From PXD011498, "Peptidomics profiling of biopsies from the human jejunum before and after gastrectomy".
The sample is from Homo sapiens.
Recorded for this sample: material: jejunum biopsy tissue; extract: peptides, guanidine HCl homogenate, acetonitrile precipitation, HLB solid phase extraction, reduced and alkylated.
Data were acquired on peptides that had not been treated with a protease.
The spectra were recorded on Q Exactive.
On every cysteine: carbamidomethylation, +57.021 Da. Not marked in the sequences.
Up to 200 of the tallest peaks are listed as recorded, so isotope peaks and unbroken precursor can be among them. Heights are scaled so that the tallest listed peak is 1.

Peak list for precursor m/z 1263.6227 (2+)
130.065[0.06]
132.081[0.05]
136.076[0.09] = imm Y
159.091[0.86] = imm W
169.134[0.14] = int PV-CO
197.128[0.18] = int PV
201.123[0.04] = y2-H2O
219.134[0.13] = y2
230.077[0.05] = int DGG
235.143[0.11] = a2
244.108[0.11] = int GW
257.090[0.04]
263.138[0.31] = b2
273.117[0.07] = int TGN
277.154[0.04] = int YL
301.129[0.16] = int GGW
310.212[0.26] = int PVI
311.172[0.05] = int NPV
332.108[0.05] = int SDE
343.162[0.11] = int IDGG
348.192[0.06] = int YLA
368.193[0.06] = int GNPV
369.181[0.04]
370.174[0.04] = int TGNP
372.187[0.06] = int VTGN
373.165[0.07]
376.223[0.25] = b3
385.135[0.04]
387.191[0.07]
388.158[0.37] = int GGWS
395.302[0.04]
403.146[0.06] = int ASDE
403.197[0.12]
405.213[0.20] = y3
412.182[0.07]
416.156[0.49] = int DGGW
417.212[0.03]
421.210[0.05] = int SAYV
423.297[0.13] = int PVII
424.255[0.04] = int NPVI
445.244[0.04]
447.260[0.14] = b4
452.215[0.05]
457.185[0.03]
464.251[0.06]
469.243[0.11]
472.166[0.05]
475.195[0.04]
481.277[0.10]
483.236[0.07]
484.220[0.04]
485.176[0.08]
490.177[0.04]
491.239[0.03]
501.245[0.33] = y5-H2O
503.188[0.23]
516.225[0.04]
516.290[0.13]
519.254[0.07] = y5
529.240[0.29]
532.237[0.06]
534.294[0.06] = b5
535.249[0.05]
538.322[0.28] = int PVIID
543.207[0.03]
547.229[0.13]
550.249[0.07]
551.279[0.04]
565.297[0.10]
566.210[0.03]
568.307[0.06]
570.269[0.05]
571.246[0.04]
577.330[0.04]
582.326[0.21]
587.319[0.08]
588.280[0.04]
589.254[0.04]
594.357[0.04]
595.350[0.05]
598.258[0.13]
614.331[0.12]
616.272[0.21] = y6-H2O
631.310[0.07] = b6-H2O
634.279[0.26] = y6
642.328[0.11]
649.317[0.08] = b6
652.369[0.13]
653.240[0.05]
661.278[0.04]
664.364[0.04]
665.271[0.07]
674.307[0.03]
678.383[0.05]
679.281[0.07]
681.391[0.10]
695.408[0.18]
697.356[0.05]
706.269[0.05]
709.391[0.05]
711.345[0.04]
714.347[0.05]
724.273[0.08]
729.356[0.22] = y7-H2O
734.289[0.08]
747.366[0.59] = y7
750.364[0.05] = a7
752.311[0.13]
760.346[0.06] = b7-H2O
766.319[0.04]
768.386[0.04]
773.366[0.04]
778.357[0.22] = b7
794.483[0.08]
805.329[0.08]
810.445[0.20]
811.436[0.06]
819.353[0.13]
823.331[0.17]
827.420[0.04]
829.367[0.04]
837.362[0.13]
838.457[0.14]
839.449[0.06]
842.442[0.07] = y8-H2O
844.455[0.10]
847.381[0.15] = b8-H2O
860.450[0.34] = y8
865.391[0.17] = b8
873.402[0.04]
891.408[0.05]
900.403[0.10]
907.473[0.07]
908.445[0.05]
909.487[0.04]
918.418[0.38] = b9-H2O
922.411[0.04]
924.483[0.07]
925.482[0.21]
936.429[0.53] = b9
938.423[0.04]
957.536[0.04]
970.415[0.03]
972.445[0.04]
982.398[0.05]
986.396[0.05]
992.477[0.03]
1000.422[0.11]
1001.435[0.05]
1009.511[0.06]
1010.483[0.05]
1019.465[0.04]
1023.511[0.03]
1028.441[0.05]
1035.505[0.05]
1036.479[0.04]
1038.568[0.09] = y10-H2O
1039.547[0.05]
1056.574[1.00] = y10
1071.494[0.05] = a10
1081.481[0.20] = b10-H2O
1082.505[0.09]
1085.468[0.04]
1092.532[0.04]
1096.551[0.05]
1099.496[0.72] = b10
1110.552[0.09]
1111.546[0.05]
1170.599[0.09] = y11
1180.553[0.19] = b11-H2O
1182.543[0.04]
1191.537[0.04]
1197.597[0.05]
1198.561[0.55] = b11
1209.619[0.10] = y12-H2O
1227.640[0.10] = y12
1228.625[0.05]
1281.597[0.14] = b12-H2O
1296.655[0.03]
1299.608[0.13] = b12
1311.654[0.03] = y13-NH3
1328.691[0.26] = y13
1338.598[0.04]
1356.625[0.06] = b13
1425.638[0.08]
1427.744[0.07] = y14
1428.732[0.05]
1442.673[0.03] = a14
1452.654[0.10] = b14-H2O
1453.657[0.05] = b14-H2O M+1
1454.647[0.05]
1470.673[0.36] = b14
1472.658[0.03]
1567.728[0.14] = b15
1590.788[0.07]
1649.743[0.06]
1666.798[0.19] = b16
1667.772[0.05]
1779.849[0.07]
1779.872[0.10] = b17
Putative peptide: VYLASDESAYVTGNPVIIDGGWSL
How sure: near certain, 99%
Mods: none
Calculated mass: 2525.2326 Da
Precursor error: -0.7 ppm
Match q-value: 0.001
Protein: Dehydrogenase/reductase SDR family member 6 (BDH2, Q9BUT1)
Protein's organism: Homo sapiens
Neutral mass: 2525.231 Da
Order taken from the database: V1-Y2, S23-L24